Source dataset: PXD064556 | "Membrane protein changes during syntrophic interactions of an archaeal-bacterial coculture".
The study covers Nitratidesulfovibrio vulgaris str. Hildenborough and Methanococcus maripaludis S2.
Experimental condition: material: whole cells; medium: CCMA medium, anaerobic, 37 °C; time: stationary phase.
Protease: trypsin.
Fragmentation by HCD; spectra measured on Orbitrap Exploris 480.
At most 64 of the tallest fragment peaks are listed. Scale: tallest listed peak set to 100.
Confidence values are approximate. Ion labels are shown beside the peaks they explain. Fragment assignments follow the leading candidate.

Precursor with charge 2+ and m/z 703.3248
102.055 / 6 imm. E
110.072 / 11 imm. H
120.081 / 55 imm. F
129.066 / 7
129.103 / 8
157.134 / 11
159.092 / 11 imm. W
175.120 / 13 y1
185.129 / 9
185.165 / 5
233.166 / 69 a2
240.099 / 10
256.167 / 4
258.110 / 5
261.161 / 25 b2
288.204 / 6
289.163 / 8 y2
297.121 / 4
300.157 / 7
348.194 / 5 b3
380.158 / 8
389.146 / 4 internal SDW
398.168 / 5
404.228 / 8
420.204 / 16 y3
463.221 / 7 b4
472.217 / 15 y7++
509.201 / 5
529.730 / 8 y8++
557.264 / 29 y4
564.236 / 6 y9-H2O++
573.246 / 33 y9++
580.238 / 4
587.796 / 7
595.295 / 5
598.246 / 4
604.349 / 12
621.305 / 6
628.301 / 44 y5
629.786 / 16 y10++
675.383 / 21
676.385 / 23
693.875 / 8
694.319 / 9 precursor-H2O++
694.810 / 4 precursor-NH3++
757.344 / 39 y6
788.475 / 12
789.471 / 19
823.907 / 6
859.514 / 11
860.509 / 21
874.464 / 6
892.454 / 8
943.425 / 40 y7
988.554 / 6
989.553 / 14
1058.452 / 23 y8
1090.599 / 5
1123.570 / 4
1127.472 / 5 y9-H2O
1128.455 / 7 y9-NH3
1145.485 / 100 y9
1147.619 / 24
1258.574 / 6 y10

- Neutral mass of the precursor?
  Applying (m/z − 1.00728) × 2 yields 1404.635 Da.

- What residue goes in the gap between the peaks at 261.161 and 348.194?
  The difference is 87.033, which corresponds to serine (S), residue mass 87.032.

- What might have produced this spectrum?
  FLSDWEAHMNR (99%)

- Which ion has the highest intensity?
  m/z 1145.485 is identified as y9, representing the last 9 residues (SDWEAHMNR), charge 1+.